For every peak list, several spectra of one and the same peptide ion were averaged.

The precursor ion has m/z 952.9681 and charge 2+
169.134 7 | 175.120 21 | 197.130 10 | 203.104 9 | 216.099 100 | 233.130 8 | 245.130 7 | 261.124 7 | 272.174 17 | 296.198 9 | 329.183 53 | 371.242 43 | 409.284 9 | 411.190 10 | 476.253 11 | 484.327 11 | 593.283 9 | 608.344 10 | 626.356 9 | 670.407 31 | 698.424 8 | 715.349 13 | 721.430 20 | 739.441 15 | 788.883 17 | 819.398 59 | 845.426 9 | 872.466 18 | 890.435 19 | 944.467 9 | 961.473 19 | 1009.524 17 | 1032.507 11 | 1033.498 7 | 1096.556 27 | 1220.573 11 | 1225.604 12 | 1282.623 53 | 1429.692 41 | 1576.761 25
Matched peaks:
175.120 → y1
371.242 → y3
484.327 → y4
670.407 → y5
872.466 → y7
1009.524 → y8
1096.556 → y9
1225.604 → y10
1282.623 → y11
1429.692 → y12
715.349 → y12^2
1576.761 → y13
788.883 → y13^2
845.426 → y14^2
216.099 → b2
329.183 → b3
476.253 → b4
944.467 → precursor-NH3^2
169.134 → internal PV-CO
197.130 → internal PV
Top hit: TNIFFGESHSDWLPVR [very strong, 99%]
Mods: none
Theoretical neutral mass: 1903.9217 Da
Backbone bonds with an ion: 12 of 15

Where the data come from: Organism: Escherichia coli. The spectra were recorded with HCD fragmentation.